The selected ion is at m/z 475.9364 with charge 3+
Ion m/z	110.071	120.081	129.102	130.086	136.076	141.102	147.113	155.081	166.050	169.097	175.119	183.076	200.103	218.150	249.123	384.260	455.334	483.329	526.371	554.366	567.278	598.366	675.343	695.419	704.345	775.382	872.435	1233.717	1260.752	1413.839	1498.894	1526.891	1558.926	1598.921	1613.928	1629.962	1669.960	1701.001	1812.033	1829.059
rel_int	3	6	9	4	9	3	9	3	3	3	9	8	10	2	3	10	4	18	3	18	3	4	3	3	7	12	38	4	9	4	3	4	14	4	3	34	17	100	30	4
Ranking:
#1 KAVAIAPADEELAK, probable
Modifications: none
Share of listed intensity explained: 29%
Cleavages seen: 6 of 13
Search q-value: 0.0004
Source protein: Chlorophyll a-b binding protein, chloroplastic (Lhcb5, Q0PWS5)
Explained peaks: y1-H2O 129.102 | y1-NH3 130.086 | b3-H2O(2+) 141.102 | y1 147.113 | y2 218.150 | a5 455.334 | b5 483.329 | a6 526.371 | b6 554.366 | y6 704.345 | y7 775.382 | y8 872.435

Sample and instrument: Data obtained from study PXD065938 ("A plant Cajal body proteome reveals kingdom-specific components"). The sample comes from Nicotiana benthamiana. Sample details: material: leaf nuclear fractions and isolated Cajal bodies; extract: fluorescence-activated sorted nuclei and particles, crosslink reversed; method: label-free, Orbitrap Exploris 480, top20 HCD; pooled peak list. The sample was digested using trypsin. Multiply charged fragments may be listed at their singly charged m/z, since the data were charge-deconvoluted.